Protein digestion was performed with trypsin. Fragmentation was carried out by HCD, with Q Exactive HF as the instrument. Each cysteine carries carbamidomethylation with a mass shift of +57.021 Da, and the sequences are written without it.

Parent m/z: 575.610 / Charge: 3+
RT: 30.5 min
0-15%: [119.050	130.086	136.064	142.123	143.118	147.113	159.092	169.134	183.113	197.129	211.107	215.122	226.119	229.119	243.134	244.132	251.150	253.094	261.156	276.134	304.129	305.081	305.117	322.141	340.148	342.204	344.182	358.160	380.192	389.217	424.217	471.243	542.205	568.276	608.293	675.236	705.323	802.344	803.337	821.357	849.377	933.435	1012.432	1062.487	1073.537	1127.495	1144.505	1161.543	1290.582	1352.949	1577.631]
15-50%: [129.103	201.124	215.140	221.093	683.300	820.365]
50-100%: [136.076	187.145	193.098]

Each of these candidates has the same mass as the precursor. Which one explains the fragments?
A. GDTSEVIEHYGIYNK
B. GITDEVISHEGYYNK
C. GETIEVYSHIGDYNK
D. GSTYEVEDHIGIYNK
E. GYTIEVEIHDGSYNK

GYTIEVEIHDGSYNK, labeled E.

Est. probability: 99%
Peak labels: y1-H2O+ (129.103), y1-NH3+ (130.086), Y immonium (136.076), y1+ (147.113), int(TI-CO) (187.145), a2+ (193.098), int(TI-H2O) (197.129), int(EV-CO) (201.124), int(EV-H2O) (211.107), int(TI) (215.140), b2+ (221.093), int(EV) (229.119), int(IE) (243.134), y2-NH3+ (244.132), int(IH) (251.150), int(HD) (253.094), y2+ (261.156), b3-H2O+ (304.129), b3+ (322.141), int(IEV) (342.204), int(TIE) (344.182), int(EVE) (358.160), int(EIH) (380.192), y3+ (424.217), int(IEVE) (471.243), y5+ (568.276), y6+ (683.300), y7-H2O+ (802.344), y7-NH3+ (803.337), y7+ (820.365), y8+ (933.435), y9+ (1062.487), y10+ (1161.543), y11+ (1290.582)